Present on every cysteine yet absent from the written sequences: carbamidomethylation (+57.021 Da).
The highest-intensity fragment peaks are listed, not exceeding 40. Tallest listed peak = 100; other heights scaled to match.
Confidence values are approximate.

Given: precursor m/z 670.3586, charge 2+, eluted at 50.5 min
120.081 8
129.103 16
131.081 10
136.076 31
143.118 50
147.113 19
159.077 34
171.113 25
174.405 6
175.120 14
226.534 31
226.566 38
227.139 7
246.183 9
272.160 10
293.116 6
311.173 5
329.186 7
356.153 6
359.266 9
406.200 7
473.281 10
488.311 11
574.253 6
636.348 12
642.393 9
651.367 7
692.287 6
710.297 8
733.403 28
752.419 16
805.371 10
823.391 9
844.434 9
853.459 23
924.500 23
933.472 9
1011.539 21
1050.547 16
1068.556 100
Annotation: 147.11 = y1 +K, 246.18 = y2 +V, 359.27 = y3 +L, 488.31 = y4 +E, 651.37 = y5 +Y, 752.42 = y6 +T, 853.46 = y7 +T, 924.50 = y8 +A, 1011.54 = y9 +S, 1068.56 = y10 +G, 159.08 = b2 +TG, 272.16 = b3 +I, 329.19 = b4 +G, 129.10 = y1-H2O, 1050.55 = y10-H2O, 311.17 = b4-H2O, 131.08 = a2, 143.12 = int GI-CO, 171.11 = int GI, 293.12 = int YE, 406.20 = int YEL, 136.08 = imm Y
Shortlist:
1) TGIGSATTYELVK, probability 99%
Modified residues: none; Calculated mass: 1338.7031 Da; Mass error: -0.3 ppm; Bonds covered: 11 of 12; Observed mass: 1338.703 Da; Order taken from the database: T1-G2

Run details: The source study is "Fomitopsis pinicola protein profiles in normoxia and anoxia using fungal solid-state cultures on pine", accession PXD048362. The material is from Fomitopsis pinicola. Peptides were produced with trypsin as the protease. Acquisition was done on Orbitrap Exploris 480.